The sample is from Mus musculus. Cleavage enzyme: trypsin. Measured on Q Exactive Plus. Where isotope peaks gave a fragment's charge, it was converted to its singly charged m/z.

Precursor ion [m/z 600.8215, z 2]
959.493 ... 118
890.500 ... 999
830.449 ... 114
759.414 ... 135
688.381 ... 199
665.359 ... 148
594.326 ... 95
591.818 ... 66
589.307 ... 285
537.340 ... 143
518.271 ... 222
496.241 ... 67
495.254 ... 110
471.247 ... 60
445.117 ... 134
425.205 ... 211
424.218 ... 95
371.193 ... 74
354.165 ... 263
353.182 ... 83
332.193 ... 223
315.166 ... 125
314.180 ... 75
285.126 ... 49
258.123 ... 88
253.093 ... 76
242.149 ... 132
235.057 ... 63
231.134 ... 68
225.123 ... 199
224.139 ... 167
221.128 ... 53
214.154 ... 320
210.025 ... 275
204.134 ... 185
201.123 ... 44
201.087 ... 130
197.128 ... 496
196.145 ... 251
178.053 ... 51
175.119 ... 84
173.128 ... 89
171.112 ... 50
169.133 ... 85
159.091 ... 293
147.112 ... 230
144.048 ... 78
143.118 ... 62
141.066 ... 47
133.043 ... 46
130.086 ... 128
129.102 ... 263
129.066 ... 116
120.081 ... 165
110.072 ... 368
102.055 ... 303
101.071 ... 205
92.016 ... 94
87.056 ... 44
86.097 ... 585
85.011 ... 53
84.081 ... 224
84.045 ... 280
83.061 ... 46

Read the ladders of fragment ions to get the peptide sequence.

Since the precursor at m/z 600.8215 has charge 2+, its neutral mass is 1199.628 Da.

y-ion ladder, read starting at the C-terminus, from H2O plus a proton (19.018):
y1 147.112: +128.094 = K
y2 204.134: +57.022 = G
y3 332.193: +128.059 = Q
y4 518.271: +186.078 = W
y5 589.307: +71.036 = A
y6 688.381: +99.074 = V
y7 759.414: +71.033 = A
y8 830.449: +71.035 = A
y9 959.493: +129.044 = E
Taking the last y ion from MH+ leaves 241.14 = a gap that may be L/I + Q (this step gives no order)

The b-ion series, read from the N-terminus, with a start of 1.007 (one proton):
b2 242.149: +241.142 = a gap that may be L/I + Q (this step gives no order)
b3 371.193: +129.044 = E

That gives [241.142 Da]EAAVAWQGK; these steps do not settle the rest.

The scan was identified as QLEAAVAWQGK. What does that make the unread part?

Gap 241.142 -> QL (241.143)
The whole peptide comes to 1199.630 Da, against 1199.628 measured.

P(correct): 99%
Matched peaks: imm E-H2O (84.05); imm K-NH3 (84.08); imm L/I (86.10); a1 (101.07); imm E (102.06); y1-H2O (129.10); y1-NH3 (130.09); int(AV-CO) (143.12); y1 (147.11); imm W (159.09); int(AV) (171.11); int(EA) (201.09); y2 (204.13); a2 (214.15); b2-H2O (224.14); b2-NH3 (225.12); b2 (242.15); int(AW) (258.12); y3-H2O (314.18); y3-NH3 (315.17); y3 (332.19); b3-H2O (353.18); b3-NH3 (354.17); b3 (371.19); b4-H2O (424.22); b4-NH3 (425.21); y9-H2O++ (471.25); b5-H2O (495.25); b5-NH3 (496.24); y4 (518.27); y5 (589.31); parent-H2O++ (591.82); b6-H2O (594.33); b7-H2O (665.36); y6 (688.38); y7 (759.41); y8 (830.45); y9 (959.49)